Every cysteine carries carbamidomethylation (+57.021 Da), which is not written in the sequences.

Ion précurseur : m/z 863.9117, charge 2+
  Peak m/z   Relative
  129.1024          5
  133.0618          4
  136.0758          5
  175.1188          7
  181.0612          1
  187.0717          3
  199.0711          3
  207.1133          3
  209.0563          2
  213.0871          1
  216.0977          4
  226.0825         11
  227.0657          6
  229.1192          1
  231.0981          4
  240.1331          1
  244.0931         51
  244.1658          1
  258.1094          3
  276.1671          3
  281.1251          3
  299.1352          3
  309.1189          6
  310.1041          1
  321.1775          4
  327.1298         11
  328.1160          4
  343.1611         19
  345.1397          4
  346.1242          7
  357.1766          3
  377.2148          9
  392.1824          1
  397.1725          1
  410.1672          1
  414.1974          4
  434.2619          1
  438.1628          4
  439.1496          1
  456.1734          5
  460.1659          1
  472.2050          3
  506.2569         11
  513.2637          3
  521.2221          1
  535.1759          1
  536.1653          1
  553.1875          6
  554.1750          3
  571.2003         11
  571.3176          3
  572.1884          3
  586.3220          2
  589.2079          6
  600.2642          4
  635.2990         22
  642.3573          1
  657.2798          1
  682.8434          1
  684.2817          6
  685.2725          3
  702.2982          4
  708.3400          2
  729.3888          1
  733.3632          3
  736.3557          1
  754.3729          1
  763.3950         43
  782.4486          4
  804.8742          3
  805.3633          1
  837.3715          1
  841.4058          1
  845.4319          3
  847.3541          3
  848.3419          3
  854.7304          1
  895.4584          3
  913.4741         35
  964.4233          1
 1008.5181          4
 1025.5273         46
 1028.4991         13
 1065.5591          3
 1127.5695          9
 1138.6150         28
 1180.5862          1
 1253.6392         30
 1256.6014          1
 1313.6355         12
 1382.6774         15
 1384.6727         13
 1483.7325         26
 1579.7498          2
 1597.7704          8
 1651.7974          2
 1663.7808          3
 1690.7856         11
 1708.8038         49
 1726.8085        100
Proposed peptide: DQVAGEVDPSSAHLSSK (near certain)
Modified residues: none; Calculated mass: 1725.8170 Da; Explained intensity: 30%; Cleavages seen: 12 of 16; Neutral mass: 1725.809 Da; Order taken from the database: D1-Q2, P9-S10, S15-K17
Fragment annotation: [(129.1024, "y1-18"), (216.0977, "a2"), (226.0825, "b2-18"), (227.0657, "b2-17"), (244.0931, "b2"), (258.1094, "internal AGE"), (321.1775, "y3"), (343.1611, "b3"), (357.1766, "internal VAGE"), (397.1725, "b4-17"), (414.1974, "b4"), (434.2619, "y4"), (571.3176, "y5"), (600.2642, "b6"), (642.3573, "y6"), (729.3888, "y7"), (733.3632, "y15-18^2+"), (895.4584, "y9-18"), (913.4741, "y9"), (1028.4991, "y10"), (1127.5695, "y11"), (1256.6014, "y12"), (1313.6355, "y13"), (1384.6727, "y14"), (1483.7325, "y15")]
Looks chimeric with: ENTEDLYVKEETTR (2+, m/z 863.91): y1 175.1188, y2 276.1671, b3 345.1397, y3 377.2148, y4 506.2569, b5 589.2079, y5 635.2990, b6 702.2982, y6 763.3950, b8 964.4233, y8 1025.5273, y9 1138.6150, y10 1253.6392, y11 1382.6774, y13 1597.7704

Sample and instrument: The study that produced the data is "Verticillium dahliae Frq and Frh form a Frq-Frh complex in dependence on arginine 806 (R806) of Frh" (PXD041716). Derived from Verticillium dahliae JR2. Sample details: strain: JR2; material: mycelium; medium: simulated xylem medium; time: 2 days; extract: GFP pull-down eluate. The peptides come from proteins digested with trypsin. The data come from Q Exactive HF. Charge deconvolution was applied to those fragments whose charge was readable.